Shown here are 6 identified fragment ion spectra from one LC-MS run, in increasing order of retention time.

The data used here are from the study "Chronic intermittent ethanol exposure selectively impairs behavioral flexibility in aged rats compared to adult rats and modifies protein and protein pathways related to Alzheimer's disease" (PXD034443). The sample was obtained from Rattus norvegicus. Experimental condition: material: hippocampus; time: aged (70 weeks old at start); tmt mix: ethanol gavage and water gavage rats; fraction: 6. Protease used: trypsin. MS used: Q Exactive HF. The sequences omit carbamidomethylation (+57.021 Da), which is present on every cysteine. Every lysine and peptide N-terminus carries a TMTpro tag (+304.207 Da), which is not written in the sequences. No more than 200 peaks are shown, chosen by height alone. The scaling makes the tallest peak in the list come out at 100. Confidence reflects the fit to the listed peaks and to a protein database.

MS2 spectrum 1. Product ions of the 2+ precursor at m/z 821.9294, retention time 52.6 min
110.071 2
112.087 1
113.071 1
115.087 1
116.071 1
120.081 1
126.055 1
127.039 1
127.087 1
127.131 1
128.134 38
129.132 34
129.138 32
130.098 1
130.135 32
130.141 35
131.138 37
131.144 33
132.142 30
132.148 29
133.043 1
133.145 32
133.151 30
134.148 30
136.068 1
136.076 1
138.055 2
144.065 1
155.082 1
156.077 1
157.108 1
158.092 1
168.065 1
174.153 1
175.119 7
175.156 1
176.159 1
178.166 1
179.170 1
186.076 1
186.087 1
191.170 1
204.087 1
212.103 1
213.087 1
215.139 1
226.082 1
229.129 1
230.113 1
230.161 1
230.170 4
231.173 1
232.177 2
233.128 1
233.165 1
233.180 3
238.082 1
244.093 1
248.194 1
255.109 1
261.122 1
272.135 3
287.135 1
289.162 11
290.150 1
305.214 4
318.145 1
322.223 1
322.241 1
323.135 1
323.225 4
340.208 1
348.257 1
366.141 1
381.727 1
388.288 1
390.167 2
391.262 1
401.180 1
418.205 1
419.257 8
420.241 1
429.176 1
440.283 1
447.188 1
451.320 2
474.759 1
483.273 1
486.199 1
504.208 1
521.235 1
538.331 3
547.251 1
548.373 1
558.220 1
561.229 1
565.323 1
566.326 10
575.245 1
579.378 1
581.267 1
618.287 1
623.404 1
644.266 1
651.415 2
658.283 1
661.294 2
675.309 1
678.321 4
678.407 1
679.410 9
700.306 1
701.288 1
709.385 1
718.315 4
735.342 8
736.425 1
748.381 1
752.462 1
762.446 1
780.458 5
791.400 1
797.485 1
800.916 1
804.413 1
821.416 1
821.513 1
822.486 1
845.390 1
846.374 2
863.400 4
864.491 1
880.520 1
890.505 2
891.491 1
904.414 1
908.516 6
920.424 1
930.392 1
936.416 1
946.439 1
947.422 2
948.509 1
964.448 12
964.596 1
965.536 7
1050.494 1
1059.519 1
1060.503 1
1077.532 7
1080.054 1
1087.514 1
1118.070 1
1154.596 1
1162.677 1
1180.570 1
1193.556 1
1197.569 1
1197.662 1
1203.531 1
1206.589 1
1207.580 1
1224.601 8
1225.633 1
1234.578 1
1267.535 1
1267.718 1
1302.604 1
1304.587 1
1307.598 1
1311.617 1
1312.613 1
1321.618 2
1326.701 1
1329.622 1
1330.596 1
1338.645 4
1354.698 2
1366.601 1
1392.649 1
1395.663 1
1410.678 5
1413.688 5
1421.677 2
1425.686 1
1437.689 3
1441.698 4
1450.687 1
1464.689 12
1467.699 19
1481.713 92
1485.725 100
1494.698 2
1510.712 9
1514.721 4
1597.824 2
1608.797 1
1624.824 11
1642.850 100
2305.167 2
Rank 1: NFITQGPYENR - 99%
Precursor error: +0.4 ppm
Protein match: V-type proton ATPase subunit B, brain isoform (Atp6v1b2, P62815)
Protein positions: 461-471
Stretches of unproven order: none
Peak labels: [(112.09, "R-NH3 immonium"), (120.08, "F immonium"), (127.13, "tag reporter"), (128.13, "tag reporter"), (129.13, "tag reporter"), (129.14, "tag reporter"), (130.14, "tag reporter"), (130.14, "tag reporter"), (131.14, "tag reporter"), (131.14, "tag reporter"), (132.14, "tag reporter"), (132.15, "tag reporter"), (133.15, "tag reporter"), (133.15, "tag reporter"), (134.15, "tag reporter"), (136.08, "Y immonium"), (157.11, "y1-H2O"), (158.09, "y1-NH3"), (175.12, "y1"), (272.14, "y2-NH3"), (287.14, "int TQG"), (289.16, "y2"), (305.21, "whole tag"), (318.15, "int GPY"), (390.17, "int PYE"), (391.26, "a1"), (401.18, "y3-NH3"), (418.21, "y3"), (419.26, "b1"), (447.19, "int GPYE"), (504.21, "int PYEN"), (538.33, "a2"), (566.33, "b2"), (581.27, "y4"), (651.42, "a3"), (661.29, "y5-NH3"), (678.32, "y5"), (679.41, "b3"), (718.32, "y6-NH3"), (735.34, "y6"), (752.46, "a4"), (762.45, "b4-H2O"), (780.46, "b4"), (845.39, "y7-H2O"), (846.37, "y7-NH3"), (863.40, "y7"), (880.52, "a5"), (890.51, "b5-H2O"), (891.49, "b5-NH3"), (908.52, "b5"), (946.44, "y8-H2O"), (947.42, "y8-NH3"), (948.51, "b6-NH3"), (964.45, "y8"), (965.54, "b6"), (1059.52, "y9-H2O"), (1060.50, "y9-NH3"), (1077.53, "y9"), (1206.59, "y10-H2O"), (1207.58, "y10-NH3"), (1224.60, "y10"), (1326.70, "a9"), (1354.70, "b9"), (1642.85, "prec")]

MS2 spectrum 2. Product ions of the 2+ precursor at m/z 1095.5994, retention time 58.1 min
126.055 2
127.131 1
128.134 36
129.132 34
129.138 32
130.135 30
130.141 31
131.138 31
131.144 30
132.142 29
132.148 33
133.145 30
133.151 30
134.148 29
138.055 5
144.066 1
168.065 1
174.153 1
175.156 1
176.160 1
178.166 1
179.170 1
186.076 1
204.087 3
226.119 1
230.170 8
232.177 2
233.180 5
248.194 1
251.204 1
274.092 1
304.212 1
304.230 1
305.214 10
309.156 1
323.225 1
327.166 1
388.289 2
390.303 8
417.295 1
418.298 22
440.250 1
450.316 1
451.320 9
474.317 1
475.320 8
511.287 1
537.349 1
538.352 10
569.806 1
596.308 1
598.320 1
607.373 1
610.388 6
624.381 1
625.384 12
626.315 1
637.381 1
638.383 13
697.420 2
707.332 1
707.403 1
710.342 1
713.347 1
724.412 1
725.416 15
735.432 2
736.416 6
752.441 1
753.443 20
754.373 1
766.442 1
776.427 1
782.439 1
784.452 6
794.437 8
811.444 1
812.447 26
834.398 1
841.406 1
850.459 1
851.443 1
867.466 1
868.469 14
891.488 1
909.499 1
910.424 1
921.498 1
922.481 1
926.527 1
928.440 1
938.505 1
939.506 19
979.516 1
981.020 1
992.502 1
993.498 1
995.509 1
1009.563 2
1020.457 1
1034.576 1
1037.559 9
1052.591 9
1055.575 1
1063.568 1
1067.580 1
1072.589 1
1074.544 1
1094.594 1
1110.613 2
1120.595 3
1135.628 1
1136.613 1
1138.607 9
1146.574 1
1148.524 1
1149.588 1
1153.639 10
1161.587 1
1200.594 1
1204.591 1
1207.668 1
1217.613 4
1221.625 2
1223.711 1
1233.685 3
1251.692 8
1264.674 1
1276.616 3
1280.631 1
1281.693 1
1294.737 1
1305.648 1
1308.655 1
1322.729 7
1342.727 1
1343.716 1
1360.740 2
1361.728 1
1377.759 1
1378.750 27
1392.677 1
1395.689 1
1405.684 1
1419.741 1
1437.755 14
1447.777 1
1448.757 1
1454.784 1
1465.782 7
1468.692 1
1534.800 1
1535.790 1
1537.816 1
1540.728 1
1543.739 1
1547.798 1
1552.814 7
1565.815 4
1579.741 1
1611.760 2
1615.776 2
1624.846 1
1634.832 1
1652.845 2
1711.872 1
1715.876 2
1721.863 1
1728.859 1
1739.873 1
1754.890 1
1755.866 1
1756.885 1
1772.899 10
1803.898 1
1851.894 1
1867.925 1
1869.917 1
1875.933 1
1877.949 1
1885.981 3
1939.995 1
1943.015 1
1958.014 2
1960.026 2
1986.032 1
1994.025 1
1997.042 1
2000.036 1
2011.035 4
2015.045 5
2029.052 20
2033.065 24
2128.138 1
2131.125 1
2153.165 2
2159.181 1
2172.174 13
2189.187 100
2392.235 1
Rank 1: IGYSSPQTLADQSSK - 99%
Precursor error: +0.8 ppm
Protein match: Fatty acid CoA ligase Acsl3 (Acsl3, Q63151)
Protein positions: 349-363
Stretches of unproven order: none
Peak labels: [(127.13, "tag reporter"), (128.13, "tag reporter"), (129.13, "tag reporter"), (129.14, "tag reporter"), (130.14, "tag reporter"), (130.14, "tag reporter"), (131.14, "tag reporter"), (131.14, "tag reporter"), (132.14, "tag reporter"), (132.15, "tag reporter"), (133.15, "tag reporter"), (133.15, "tag reporter"), (134.15, "tag reporter"), (226.12, "int PQ"), (305.21, "whole tag"), (309.16, "int PQT-H2O"), (327.17, "int PQT"), (390.30, "a1"), (418.30, "b1"), (440.25, "int PQTL"), (451.32, "y1"), (475.32, "b2"), (511.29, "int PQTLA"), (538.35, "y2"), (607.37, "y3-H2O"), (610.39, "a3"), (625.38, "y3"), (626.32, "int PQTLAD"), (638.38, "b3"), (697.42, "a4"), (707.40, "b4-H2O"), (725.42, "b4"), (735.43, "y4-H2O"), (736.42, "y4-NH3"), (753.44, "y4"), (784.45, "a5"), (794.44, "b5-H2O"), (812.45, "b5"), (850.46, "y5-H2O"), (851.44, "y5-NH3"), (868.47, "y5"), (891.49, "b6-H2O"), (909.50, "b6"), (921.50, "y6-H2O"), (922.48, "y6-NH3"), (939.51, "y6"), (1009.56, "a7"), (1034.58, "y7-H2O"), (1037.56, "b7"), (1052.59, "y7"), (1110.61, "a8"), (1120.60, "b8-H2O"), (1135.63, "y8-H2O"), (1136.61, "y8-NH3"), (1138.61, "b8"), (1153.64, "y8"), (1233.69, "b9-H2O"), (1251.69, "b9"), (1264.67, "y9-NH3"), (1281.69, "y9"), (1294.74, "a10"), (1322.73, "b10"), (1360.74, "y10-H2O"), (1378.75, "y10"), (1419.74, "b11-H2O"), (1437.76, "b11"), (1447.78, "y11-H2O"), (1448.76, "y11-NH3"), (1465.78, "y11"), (1534.80, "y12-H2O"), (1535.79, "y12-H2O 13C"), (1537.82, "a12"), (1547.80, "b12-H2O"), (1552.81, "y12"), (1565.82, "b12"), (1624.85, "a13"), (1634.83, "b13-H2O"), (1652.85, "b13"), (1711.87, "a14"), (1715.88, "y13"), (1721.86, "b14-H2O"), (1739.87, "b14"), (1754.89, "y14-H2O"), (1755.87, "y14-NH3"), (1772.90, "y14")]

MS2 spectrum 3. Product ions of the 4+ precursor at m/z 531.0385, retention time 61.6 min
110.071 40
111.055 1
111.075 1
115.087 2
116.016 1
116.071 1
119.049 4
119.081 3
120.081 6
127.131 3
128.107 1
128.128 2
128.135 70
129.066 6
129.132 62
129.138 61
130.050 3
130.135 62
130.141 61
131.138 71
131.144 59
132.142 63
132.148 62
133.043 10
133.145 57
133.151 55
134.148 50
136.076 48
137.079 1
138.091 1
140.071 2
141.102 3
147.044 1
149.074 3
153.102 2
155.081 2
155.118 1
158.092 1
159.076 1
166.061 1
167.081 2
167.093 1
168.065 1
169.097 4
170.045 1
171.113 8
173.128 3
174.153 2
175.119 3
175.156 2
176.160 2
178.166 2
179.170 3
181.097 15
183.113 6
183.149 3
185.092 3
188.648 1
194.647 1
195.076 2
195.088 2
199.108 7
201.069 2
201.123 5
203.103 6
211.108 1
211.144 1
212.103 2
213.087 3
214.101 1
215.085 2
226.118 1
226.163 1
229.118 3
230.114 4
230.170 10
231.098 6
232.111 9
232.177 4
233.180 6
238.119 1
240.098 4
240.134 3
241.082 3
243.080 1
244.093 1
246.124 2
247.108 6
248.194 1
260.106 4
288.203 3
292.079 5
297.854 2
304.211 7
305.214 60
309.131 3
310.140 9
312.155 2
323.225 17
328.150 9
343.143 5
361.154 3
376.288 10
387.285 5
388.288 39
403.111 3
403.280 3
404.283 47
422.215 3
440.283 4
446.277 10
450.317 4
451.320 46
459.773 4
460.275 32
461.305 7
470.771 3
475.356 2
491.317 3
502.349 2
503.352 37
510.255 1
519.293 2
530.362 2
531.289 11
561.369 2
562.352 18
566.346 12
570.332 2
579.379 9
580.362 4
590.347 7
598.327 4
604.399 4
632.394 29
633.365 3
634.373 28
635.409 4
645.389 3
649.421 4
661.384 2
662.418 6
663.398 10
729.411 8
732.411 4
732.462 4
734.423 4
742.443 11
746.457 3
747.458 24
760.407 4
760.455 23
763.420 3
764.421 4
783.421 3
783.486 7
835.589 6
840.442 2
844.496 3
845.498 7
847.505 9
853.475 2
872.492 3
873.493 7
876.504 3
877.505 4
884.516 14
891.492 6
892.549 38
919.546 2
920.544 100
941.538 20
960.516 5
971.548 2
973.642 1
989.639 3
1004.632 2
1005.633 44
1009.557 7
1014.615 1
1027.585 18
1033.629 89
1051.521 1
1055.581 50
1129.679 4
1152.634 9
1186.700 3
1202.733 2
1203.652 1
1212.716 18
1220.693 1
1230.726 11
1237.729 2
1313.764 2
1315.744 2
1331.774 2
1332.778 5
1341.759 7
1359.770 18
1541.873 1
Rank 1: VVEQMCVTQYQK - 99%
Precursor error: -0.3 ppm
Protein match: Major prion protein (Prnp, P13852)
Protein positions: 209-220
Stretches of unproven order: T8-Q9
Peak labels: [(127.13, "tag reporter"), (128.13, "tag reporter"), (128.14, "tag reporter"), (129.13, "tag reporter"), (129.14, "tag reporter"), (130.14, "tag reporter"), (130.14, "tag reporter"), (131.14, "tag reporter"), (131.14, "tag reporter"), (132.14, "tag reporter"), (132.15, "tag reporter"), (133.04, "C(cam) immonium"), (133.15, "tag reporter"), (133.15, "tag reporter"), (134.15, "tag reporter"), (136.08, "Y immonium"), (137.08, "Y immonium 13C"), (226.16, "y1²⁺"), (305.21, "whole tag"), (343.14, "int CVT-H2O"), (361.15, "int CVT"), (376.29, "a1"), (404.28, "b1"), (451.32, "y1"), (475.36, "a2"), (503.35, "b2"), (561.37, "y2-H2O"), (562.35, "y2-NH3"), (579.38, "y2"), (604.40, "a3"), (632.39, "b3"), (732.46, "a4"), (742.44, "y3"), (760.46, "b4"), (853.48, "y4-NH3"), (891.49, "b5"), (971.55, "y5"), (1051.52, "b6")]
Probably mixed in: LTDIHGNPLQYDK (4+), giving y2 566.35, b3 634.37, y3 729.41, b4 747.46, b5 884.52, b6 941.54, b7 1055.58, b8 1152.63

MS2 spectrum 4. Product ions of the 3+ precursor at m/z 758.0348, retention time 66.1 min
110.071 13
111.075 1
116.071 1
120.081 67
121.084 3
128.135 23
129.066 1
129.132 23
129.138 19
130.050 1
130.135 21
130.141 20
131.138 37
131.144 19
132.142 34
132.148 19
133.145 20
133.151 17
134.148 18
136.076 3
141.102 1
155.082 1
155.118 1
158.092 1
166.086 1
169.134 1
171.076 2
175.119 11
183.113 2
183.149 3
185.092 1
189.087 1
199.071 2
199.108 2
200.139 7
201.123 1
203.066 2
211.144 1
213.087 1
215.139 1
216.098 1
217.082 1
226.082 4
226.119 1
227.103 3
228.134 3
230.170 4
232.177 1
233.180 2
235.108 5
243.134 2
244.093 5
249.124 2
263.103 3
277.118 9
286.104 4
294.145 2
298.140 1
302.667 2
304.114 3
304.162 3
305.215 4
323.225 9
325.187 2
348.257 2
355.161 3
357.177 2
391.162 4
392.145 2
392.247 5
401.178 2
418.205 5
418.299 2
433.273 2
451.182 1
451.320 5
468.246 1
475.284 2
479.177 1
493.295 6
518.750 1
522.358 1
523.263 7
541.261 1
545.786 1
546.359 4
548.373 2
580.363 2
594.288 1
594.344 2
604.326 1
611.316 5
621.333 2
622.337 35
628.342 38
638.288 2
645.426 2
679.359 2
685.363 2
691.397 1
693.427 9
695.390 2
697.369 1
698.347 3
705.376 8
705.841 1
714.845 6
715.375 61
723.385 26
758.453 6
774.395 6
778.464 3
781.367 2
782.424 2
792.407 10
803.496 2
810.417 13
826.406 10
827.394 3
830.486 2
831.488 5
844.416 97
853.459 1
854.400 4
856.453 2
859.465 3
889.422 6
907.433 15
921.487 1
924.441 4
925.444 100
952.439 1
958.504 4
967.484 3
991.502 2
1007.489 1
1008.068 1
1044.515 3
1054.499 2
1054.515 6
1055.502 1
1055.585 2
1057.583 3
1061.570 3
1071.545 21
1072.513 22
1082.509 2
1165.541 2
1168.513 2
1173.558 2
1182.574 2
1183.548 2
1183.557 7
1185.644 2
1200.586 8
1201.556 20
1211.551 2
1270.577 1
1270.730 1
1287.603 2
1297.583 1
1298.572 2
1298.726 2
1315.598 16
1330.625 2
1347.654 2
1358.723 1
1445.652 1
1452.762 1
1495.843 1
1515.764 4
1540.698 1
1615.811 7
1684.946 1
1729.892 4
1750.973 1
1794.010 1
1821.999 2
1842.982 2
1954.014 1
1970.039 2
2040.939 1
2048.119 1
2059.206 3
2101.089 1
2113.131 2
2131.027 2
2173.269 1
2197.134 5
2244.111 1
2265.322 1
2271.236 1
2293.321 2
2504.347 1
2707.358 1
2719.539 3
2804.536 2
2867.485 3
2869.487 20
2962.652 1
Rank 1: STETSDFENIESPLNER - 99%
Precursor error: -0.1 ppm
Protein match: Ubiquitin carboxyl-terminal hydrolase 47 (Usp47, A0A8I6A571)
Protein positions: 919-935
Stretches of unproven order: P13-L14
Peak labels: [(120.08, "F immonium"), (121.08, "F immonium 13C"), (128.14, "tag reporter"), (129.13, "tag reporter"), (129.14, "tag reporter"), (130.14, "tag reporter"), (130.14, "tag reporter"), (131.14, "tag reporter"), (131.14, "tag reporter"), (132.14, "tag reporter"), (132.15, "tag reporter"), (133.15, "tag reporter"), (133.15, "tag reporter"), (134.15, "tag reporter"), (158.09, "y1-NH3"), (171.08, "int TS-H2O"), (175.12, "y1"), (183.15, "int PL-CO"), (185.09, "int SP"), (189.09, "int TS"), (199.07, "int ES-H2O"), (200.14, "int NI-CO"), (203.07, "int SD"), (211.14, "int PL"), (215.14, "int IE-CO"), (216.10, "int EN-CO"), (217.08, "int ES"), (226.08, "int EN-H2O"), (228.13, "int NI"), (235.11, "int DF-CO"), (243.13, "int IE"), (244.09, "int EN"), (249.12, "int FE-CO"), (263.10, "int DF"), (277.12, "int FE"), (286.10, "int TSD-H2O"), (304.11, "int TSD"), (304.16, "y2"), (305.22, "whole tag"), (325.19, "int PLN"), (357.18, "int ENI"), (391.16, "int FEN"), (392.15, "int DFE"), (392.25, "b1"), (401.18, "y3-NH3"), (418.21, "y3"), (451.18, "int TSDF"), (475.28, "b2-H2O"), (479.18, "int SDFE"), (493.30, "b2"), (594.34, "a3"), (604.33, "b3-H2O"), (611.32, "y5-NH3"), (622.34, "b3"), (628.34, "y5"), (695.39, "a4"), (697.37, "y6-H2O"), (698.35, "y6-NH3"), (705.38, "b4-H2O"), (715.38, "y6"), (723.39, "b4"), (782.42, "a5"), (792.41, "b5-H2O"), (810.42, "b5"), (826.41, "y7-H2O"), (827.39, "y7-NH3"), (844.42, "y7"), (907.43, "b6-H2O"), (925.44, "b6"), (1044.52, "a7"), (1054.50, "b7-H2O"), (1054.52, "y9-NH3"), (1055.50, "b7-H2O 13C"), (1071.55, "y9"), (1072.51, "b7"), (1173.56, "a8"), (1182.57, "y10-H2O"), (1183.55, "b8-H2O"), (1183.56, "y10-NH3"), (1200.59, "y10"), (1201.56, "b8"), (1287.60, "a9"), (1297.58, "b9-H2O"), (1298.57, "b9-NH3"), (1315.60, "b9"), (1330.63, "y11-NH3"), (1347.65, "y11"), (1445.65, "y12-NH3"), (1540.70, "b11-NH3")]

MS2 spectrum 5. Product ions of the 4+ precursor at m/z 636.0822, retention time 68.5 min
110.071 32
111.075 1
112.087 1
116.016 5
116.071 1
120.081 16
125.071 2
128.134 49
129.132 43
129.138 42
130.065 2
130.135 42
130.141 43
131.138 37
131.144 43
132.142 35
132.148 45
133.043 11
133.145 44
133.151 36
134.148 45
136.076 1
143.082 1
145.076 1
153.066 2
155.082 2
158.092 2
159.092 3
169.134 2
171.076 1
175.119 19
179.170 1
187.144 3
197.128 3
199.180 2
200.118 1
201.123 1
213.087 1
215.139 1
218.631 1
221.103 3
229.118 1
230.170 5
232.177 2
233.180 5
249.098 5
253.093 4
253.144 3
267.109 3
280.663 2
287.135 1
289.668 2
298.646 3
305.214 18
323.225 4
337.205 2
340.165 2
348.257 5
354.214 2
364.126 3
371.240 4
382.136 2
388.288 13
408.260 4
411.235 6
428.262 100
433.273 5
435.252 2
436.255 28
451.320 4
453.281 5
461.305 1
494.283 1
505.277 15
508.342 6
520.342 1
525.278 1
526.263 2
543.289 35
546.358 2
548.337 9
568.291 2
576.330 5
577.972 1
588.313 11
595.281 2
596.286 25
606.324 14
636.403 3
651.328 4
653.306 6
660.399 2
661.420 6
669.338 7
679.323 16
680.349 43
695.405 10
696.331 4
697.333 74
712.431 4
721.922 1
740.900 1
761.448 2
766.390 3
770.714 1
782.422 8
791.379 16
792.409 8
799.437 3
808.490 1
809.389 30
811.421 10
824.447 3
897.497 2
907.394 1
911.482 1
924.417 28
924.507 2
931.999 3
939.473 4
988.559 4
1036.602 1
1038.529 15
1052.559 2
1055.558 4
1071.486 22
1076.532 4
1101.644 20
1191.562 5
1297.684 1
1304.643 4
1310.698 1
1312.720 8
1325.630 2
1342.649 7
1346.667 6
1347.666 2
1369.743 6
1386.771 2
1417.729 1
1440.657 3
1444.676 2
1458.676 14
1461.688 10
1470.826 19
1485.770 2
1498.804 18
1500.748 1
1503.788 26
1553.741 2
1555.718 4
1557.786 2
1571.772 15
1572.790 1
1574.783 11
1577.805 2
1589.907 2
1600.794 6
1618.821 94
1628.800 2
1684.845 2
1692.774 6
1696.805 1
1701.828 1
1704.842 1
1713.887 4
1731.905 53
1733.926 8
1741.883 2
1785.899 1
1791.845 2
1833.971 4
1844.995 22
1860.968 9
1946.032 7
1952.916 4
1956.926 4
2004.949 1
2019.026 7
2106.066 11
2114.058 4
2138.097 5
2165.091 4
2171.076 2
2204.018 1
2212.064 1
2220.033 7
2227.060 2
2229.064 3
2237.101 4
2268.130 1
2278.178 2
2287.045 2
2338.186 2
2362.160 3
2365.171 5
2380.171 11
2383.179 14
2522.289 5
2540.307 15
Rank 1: MCTLIDKFDEHDGPVR - 99%
Precursor error: -0.6 ppm
Protein match: Coatomer subunit alpha (Copa, G3V6T1)
Protein positions: 43-58
Stretches of unproven order: none
Peak labels: [(110.07, "H immonium"), (111.08, "H immonium 13C"), (112.09, "R-NH3 immonium"), (120.08, "F immonium"), (128.13, "tag reporter"), (129.13, "tag reporter"), (129.14, "tag reporter"), (130.14, "tag reporter"), (130.14, "tag reporter"), (131.14, "tag reporter"), (131.14, "tag reporter"), (132.14, "tag reporter"), (132.15, "tag reporter"), (133.04, "C(cam) immonium"), (133.15, "tag reporter"), (133.15, "tag reporter"), (134.15, "tag reporter"), (155.08, "int GP"), (158.09, "y1-NH3"), (169.13, "int PV-CO"), (175.12, "y1"), (187.14, "int TL-CO"), (197.13, "int PV"), (201.12, "int ID-CO"), (215.14, "int TL"), (229.12, "int ID"), (249.10, "int EH-H2O"), (253.09, "int HD"), (267.11, "int EH"), (305.21, "whole tag"), (354.21, "y3-NH3"), (364.13, "int DEH-H2O"), (371.24, "y3"), (382.14, "int DEH"), (408.26, "a1"), (411.24, "y4-NH3"), (428.26, "y4"), (436.26, "b1"), (520.34, "int DK-CO"), (525.28, "y5-H2O"), (526.26, "y5-NH3"), (543.29, "y5"), (548.34, "int DK"), (568.29, "a2"), (577.97, "y12³⁺"), (596.29, "b2"), (661.42, "int IDK"), (669.34, "a3"), (679.32, "b3-H2O"), (680.35, "y6"), (695.41, "int DKF"), (697.33, "b3"), (791.38, "y7-H2O"), (792.41, "b4-H2O"), (808.49, "int IDKF"), (809.39, "y7"), (824.45, "int KFDE"), (907.39, "y8-NH3"), (924.42, "y8"), (1038.53, "b6"), (1071.49, "y9"), (1470.83, "b7"), (1485.77, "y10-H2O"), (1503.79, "y10"), (1600.79, "y11-H2O"), (1618.82, "y11"), (1713.89, "y12-H2O"), (1731.91, "y12"), (1845.00, "y13"), (1946.03, "y14"), (2106.07, "y15"), (2114.06, "b12"), (2171.08, "b13"), (2268.13, "b14")]

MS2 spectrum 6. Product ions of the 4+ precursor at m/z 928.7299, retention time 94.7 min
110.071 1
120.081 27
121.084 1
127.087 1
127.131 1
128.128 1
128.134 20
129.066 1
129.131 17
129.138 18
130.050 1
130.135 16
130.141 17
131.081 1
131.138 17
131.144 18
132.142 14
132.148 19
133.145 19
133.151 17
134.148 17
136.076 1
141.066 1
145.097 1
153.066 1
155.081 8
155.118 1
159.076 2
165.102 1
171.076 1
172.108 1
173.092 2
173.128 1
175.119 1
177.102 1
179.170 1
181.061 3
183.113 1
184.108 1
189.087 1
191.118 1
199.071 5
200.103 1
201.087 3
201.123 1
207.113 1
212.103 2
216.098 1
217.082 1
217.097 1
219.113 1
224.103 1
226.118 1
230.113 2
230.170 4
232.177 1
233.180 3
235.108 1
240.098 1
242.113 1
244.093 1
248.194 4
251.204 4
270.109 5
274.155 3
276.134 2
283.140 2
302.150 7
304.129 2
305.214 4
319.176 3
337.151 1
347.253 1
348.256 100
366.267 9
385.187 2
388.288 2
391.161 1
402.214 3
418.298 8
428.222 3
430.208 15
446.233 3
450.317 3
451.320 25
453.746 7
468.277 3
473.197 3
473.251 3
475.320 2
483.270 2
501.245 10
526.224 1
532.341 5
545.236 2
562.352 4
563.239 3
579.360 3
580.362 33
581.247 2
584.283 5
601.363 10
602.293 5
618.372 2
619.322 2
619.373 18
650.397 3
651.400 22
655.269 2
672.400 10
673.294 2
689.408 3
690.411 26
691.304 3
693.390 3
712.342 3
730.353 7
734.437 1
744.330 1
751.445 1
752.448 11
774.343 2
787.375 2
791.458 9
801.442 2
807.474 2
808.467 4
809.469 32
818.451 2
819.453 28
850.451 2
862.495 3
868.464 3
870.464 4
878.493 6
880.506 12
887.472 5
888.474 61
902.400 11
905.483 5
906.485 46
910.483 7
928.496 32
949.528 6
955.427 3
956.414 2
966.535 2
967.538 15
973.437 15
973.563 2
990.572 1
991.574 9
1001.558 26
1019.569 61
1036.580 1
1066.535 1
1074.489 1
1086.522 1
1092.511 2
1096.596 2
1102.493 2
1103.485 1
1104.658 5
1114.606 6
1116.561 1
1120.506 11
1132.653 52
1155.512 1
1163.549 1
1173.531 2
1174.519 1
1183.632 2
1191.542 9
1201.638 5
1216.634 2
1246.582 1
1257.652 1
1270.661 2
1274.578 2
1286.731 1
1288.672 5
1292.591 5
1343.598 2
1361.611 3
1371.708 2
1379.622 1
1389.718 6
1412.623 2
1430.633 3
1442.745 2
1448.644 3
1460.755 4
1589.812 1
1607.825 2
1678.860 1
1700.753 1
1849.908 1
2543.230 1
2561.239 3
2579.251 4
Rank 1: LGGSAESLIPGFQATQGDAFATSSFSAGTAEK - 99%
Precursor error: -0.5 ppm
Stretches of unproven order: P10-G11, F12-D18
Peak labels: [(120.08, "F immonium"), (121.08, "F immonium 13C"), (127.09, "int PG-CO"), (127.13, "tag reporter"), (128.13, "tag reporter"), (128.13, "tag reporter"), (129.07, "int AG"), (129.13, "tag reporter"), (129.14, "tag reporter"), (130.14, "tag reporter"), (130.14, "tag reporter"), (131.08, "int SA-CO"), (131.14, "tag reporter"), (131.14, "tag reporter"), (132.14, "tag reporter"), (132.15, "tag reporter"), (133.15, "tag reporter"), (133.15, "tag reporter"), (134.15, "tag reporter"), (141.07, "int SA-H2O"), (145.10, "int AT-CO"), (155.08, "int PG"), (159.08, "int SA"), (171.08, "int TS-H2O"), (172.11, "int QA-CO"), (173.09, "int AT"), (173.13, "int SL-CO"), (183.11, "int SL-H2O"), (189.09, "int TS"), (191.12, "int AF-CO"), (199.07, "int ES-H2O"), (200.10, "int QA"), (201.09, "int AE"), (201.12, "int SL"), (207.11, "int SF-CO"), (212.10, "int TQ-H2O"), (216.10, "int GSA"), (217.08, "int ES"), (217.10, "int SF-H2O"), (219.11, "int AF"), (230.11, "int TQ"), (235.11, "int SF"), (244.09, "int GDA"), (276.13, "int FQ"), (302.15, "int PGF"), (305.21, "whole tag"), (391.16, "int GDAF"), (418.30, "b1"), (430.21, "int PGFQ"), (451.32, "y1"), (475.32, "b2"), (501.25, "int PGFQA"), (532.34, "b3"), (562.35, "y2-H2O"), (580.36, "y2"), (601.36, "b4-H2O"), (602.29, "int PGFQAT"), (619.37, "b4"), (651.40, "y3"), (672.40, "b5-H2O"), (690.41, "b5"), (734.44, "y4-H2O"), (752.45, "y4"), (791.46, "y5-H2O"), (801.44, "b6-H2O"), (809.47, "y5"), (819.45, "b6"), (862.50, "y6-H2O"), (878.49, "a7"), (880.51, "y6"), (888.47, "b7-H2O"), (906.49, "b7"), (949.53, "y7-H2O"), (967.54, "y7"), (991.57, "a8"), (1001.56, "b8-H2O"), (1019.57, "b8"), (1096.60, "y8-H2O"), (1104.66, "a9"), (1114.61, "y8"), (1132.65, "b9"), (1183.63, "y9-H2O"), (1201.64, "y9"), (1270.66, "y10-H2O"), (1286.73, "b11"), (1288.67, "y10"), (1371.71, "y11-H2O"), (1389.72, "y11"), (1442.75, "y12-H2O"), (1460.76, "y12"), (1589.81, "y13-H2O"), (1607.83, "y13"), (1678.86, "y14")]